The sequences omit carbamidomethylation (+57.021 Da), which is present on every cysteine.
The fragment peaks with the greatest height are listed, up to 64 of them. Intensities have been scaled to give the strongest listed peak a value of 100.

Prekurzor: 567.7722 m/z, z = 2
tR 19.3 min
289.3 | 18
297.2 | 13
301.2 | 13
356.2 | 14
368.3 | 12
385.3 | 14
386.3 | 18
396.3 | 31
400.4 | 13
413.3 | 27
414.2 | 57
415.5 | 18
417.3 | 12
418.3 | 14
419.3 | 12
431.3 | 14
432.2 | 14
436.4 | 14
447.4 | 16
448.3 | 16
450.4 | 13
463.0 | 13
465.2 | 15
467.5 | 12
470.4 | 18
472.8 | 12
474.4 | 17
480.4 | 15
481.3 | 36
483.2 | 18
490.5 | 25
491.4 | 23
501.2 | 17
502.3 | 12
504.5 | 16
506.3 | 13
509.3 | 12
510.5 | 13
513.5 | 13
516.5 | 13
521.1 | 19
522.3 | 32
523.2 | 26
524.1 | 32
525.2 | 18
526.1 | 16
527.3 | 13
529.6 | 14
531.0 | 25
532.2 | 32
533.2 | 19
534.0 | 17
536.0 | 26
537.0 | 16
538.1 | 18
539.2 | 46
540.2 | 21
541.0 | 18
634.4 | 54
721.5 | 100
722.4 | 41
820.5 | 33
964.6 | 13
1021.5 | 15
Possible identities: {"IGGSVSSEENR": 0.99}
Modified residues: none; Formula: C44H75N15O20; Calculated mass: 1133.5313 Da; Precursor error: -1.3 ppm; Intensity explained: 29%; Bond coverage: 7 of 10; Protein match: ATP-dependent zinc metallopeptidase (TCDM_02357, V5DN25); Location: 39-49; Species: Trypanosoma cruzi; Neutral mass: 1133.530 Da
Assignments:
y2 289.3
y3 418.3
y5 634.4
y6 721.5
y7 820.5
y9 964.6
y10 1021.5
b5 414.2
b4-18 297.2
b5-18 396.3
y6 M+1 722.4

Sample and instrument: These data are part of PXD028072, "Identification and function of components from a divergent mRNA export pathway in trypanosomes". The sample derives from Trypanosoma cruzi Dm28c. Experimental condition: strain: Dm28c; genotype: wild type. The enzyme used for digestion was trypsin. Spectra from LTQ Orbitrap XL ETD. Fragment tolerance: 0.5 m/z.